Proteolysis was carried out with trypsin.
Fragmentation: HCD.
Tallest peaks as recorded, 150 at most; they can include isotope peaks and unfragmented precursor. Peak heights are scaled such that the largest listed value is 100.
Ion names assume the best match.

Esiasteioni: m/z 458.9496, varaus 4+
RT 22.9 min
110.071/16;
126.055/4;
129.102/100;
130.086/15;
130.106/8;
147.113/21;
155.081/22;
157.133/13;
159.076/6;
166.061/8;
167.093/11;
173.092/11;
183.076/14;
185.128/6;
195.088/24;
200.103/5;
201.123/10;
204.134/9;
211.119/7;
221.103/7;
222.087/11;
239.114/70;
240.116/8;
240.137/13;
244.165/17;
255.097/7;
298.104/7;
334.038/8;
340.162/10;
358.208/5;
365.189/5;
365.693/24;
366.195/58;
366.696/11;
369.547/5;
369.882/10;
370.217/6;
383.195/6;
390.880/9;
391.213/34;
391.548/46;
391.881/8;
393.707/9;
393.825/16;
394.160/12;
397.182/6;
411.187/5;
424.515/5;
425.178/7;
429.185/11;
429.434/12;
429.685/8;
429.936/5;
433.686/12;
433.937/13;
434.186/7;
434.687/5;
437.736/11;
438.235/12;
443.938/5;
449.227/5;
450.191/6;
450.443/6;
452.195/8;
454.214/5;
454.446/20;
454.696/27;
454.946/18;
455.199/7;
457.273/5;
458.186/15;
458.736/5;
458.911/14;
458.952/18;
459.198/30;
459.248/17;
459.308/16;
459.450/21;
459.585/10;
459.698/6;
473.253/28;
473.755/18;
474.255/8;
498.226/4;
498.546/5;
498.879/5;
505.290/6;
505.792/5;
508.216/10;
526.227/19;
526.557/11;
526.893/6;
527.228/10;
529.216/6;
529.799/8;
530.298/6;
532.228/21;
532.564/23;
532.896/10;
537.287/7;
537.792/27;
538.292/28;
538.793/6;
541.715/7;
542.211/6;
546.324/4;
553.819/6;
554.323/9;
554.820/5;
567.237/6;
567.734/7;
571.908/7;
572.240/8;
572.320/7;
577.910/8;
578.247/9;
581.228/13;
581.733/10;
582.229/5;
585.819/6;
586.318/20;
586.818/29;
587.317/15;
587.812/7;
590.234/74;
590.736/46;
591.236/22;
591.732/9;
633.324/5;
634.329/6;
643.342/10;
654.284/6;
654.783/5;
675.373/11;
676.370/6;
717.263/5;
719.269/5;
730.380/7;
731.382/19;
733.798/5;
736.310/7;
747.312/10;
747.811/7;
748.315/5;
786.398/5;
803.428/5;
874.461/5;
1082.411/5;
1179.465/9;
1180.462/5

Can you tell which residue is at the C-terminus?
K (lysine).

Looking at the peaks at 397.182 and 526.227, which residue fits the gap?
The gap equals 129.045 and corresponds to glutamate (E), which has a residue mass of 129.043.

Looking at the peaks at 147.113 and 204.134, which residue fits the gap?
Difference 57.021, in line with glycine (G) (residue mass 57.021).

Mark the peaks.
147.113 (y1 +K), 204.134 (y2 +G), 1082.411 (y8), 541.715 (y8²⁺), 1179.465 (y9 +P), 590.234 (y9²⁺), 393.825 (y9³⁺), 654.284 (y10²⁺ +K), 747.312 (y12²⁺ +GE), 498.546 (y12³⁺), 532.228 (y13³⁺ +T), 577.910 (y14³⁺ +H), 433.686 (y14⁴⁺), 239.114 (b2 +TH), 340.162 (b3 +T), 397.182 (b4 +G), 526.227 (b5 +E), 129.102 (y1-H2O), 130.086 (y1-NH3), 581.228 (y9-H2O²⁺), 221.103 (b2-H2O), 508.216 (b5-H2O), 211.119 (a2), 454.446 (parent-H2O⁴⁺), 454.696 (parent-NH3⁴⁺), 458.952 (parent⁴⁺), 425.178 (int(HTGE)), 110.071 (Imm-H), 130.106 (y1-H2O 13C), 240.116 (b2 13C), 394.160 (y9³⁺ 13C), 433.937 (y14⁴⁺ 13C), 434.186 (y14⁴⁺ 13C2), 454.946 (parent-NH3⁴⁺ 13C), 455.199 (parent-NH3⁴⁺ 13C2), 498.879 (y12³⁺ 13C), 527.228 (b5 13C), 532.564 (y13³⁺ 13C), 532.896 (y13³⁺ 13C2), 542.211 (y8²⁺ 13C), 578.247 (y14³⁺ 13C), 581.733 (y9-H2O²⁺ 13C), 582.229 (y9-H2O²⁺ 13C2), 590.736 (y9²⁺ 13C), 591.236 (y9²⁺ 13C2), 654.783 (y10²⁺ 13C), 747.811 (y12²⁺ 13C), 748.315 (y12²⁺ 13C2), 1180.462 (y9 13C)

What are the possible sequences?
1) THTGEKPYEC[Carbamidomethyl]HEC[Carbamidomethyl]GK [near certain]